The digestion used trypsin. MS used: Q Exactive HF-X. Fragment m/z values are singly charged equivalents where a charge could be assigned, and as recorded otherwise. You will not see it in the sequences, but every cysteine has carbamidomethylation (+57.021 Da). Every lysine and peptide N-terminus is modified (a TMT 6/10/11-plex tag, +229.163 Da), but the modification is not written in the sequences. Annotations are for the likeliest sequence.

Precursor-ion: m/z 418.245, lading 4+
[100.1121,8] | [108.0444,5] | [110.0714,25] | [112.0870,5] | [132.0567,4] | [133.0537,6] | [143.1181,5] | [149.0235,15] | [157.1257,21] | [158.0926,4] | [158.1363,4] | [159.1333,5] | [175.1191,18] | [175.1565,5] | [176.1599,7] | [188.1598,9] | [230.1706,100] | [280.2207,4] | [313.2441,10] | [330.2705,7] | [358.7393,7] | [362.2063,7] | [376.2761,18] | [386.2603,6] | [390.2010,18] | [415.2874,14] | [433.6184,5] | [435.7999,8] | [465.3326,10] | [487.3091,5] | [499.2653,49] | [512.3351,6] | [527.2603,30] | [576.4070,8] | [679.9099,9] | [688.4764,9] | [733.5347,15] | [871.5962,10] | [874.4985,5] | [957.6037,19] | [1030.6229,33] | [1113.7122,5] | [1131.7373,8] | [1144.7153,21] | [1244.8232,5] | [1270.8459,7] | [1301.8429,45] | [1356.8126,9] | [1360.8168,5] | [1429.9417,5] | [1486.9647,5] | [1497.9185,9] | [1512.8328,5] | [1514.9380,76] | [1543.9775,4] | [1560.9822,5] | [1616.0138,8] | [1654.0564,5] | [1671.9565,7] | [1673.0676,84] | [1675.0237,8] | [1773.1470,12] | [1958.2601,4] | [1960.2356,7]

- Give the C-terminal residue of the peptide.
  K, that is, lysine.

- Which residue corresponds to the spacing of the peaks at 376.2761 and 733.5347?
  A gap of 357.2586 fits lysine (K) with a TMT 6/10/11-plex tag, residue mass 357.2579.

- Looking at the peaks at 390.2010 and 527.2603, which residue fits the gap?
  A difference of 137.0593 is observed; it matches histidine (H), residue mass 137.0589.

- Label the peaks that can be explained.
    376.2761 y1 +K
  733.5347 y2 +K
  435.7999 y3++ +H
  1030.6229 y4 +C
  390.2010 b1 +C
  527.2603 b2 +H
  362.2063 a1
  499.2653 a2
  110.0714 immonium H
  230.1706 tag ion

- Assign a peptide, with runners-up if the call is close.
  CHICHKK (very high, 99%)